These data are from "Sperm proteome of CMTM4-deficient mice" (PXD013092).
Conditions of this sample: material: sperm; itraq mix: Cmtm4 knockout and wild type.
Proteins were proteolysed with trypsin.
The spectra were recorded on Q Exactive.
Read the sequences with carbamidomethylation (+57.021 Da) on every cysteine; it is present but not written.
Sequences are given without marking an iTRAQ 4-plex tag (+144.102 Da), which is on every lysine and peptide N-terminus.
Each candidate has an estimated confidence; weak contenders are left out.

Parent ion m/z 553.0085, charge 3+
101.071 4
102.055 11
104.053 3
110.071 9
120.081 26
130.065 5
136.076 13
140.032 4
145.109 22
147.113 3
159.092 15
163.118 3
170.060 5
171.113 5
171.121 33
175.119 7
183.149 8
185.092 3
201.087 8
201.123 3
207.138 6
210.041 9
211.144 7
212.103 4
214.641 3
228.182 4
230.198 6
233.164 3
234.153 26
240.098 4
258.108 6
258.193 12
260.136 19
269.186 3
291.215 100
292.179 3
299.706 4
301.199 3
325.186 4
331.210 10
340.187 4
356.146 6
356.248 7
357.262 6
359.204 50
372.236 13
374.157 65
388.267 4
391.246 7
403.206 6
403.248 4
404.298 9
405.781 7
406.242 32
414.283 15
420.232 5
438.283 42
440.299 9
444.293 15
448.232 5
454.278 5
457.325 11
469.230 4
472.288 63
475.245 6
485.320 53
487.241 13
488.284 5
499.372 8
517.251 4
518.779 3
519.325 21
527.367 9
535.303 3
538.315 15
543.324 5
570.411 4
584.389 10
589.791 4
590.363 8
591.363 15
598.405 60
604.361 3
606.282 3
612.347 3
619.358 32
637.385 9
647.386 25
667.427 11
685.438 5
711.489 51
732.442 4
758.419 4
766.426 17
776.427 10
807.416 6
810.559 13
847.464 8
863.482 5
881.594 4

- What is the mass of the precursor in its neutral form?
  Computed: 1656.004 Da. Method: (m/z − 1.00728) × 3.

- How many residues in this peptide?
  13 amino acid residues.

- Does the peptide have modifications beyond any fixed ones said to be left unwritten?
  No, there is none to report.

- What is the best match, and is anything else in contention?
  1. LNIIIVAEGAIDK	firm

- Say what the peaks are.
  y1+ = 291.22, y2+ = 406.24, y3+ = 519.33, y4+ = 590.36, y5+ = 647.39, y6+ = 776.43, y7+ = 847.46, b1+ = 258.19, b2+ = 372.24, b3+ = 485.32, b4+ = 598.41, b5+ = 711.49, b6+ = 810.56, b7+ = 881.59, y6-H2O+ = 758.42, a1+ = 230.20, a3+ = 457.33, a4+ = 570.41, internal AEG-H2O = 240.10, internal AEG = 258.11, E immonium = 102.06, tag ion = 145.11

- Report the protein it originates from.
  ATP-dependent 6-phosphofructokinase, muscle type (Pfkm, P47857), residues 257 to 269.

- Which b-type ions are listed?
  b1, b2, b3, b4, b5, b6 and b7.